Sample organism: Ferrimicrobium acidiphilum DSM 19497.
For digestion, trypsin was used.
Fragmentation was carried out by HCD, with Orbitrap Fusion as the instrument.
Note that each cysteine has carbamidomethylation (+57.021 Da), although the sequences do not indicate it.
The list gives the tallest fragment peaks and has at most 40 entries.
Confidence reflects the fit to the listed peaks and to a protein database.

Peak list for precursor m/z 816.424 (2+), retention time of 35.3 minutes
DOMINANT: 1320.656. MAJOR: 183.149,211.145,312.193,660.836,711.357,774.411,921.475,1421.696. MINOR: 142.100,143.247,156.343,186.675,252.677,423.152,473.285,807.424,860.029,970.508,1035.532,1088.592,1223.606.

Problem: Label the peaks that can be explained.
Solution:
| m/z | ion |
|---|---|
| 473.285 | y4 |
| 774.411 | y7 |
| 921.475 | y8 |
| 1035.532 | y9 |
| 1223.606 | y11 |
| 1320.656 | y12 |
| 660.836 | y12++ |
| 1421.696 | y13 |
| 211.145 | b2 |
| 312.193 | b3 |
| 183.149 | a2 |
| 807.424 | precursor-H2O++ |

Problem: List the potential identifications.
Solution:
1. PLTPSTNFSVDNLAR [99%]